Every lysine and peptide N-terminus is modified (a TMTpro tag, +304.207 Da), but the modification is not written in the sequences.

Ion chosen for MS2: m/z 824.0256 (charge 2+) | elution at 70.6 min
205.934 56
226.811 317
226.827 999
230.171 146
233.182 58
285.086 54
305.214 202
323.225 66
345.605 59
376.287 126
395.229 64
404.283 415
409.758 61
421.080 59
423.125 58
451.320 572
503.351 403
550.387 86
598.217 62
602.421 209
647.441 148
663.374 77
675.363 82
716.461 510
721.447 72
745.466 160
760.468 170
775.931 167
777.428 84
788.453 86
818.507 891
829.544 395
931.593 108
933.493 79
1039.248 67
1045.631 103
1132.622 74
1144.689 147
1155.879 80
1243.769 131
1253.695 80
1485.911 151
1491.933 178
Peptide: VVVNLPGNVK
Confidence: 99%
Competing matches: none in contention
PTMs: only the fixed ones
Elemental formula: C63[13C]14H133N15[15N]4O19
Precursor error: -0.6 ppm
Bond coverage: 8 of 9
Taxon: Bdellovibrio bacteriovorus
Observed mass: 1646.037 Da
Matched peaks: whole tag 305.214, a(1) 376.287, b(1) 404.283, y(5)^2 409.758, y(1) 451.320, b(2) 503.351, y(2) 550.387, b(3) 602.421, b(4) 716.461, y(4) 721.447, y(5) 818.507, b(5) 829.544, y(6) 931.593, y(7) 1045.631, y(8) 1144.689, y(9) 1243.769

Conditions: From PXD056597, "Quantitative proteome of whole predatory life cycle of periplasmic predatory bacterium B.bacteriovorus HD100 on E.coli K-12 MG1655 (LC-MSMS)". The origin of the sample is Bdellovibrio bacteriovorus HD100. Protease for the digest: trypsin. The instrument used was Orbitrap Fusion Lumos.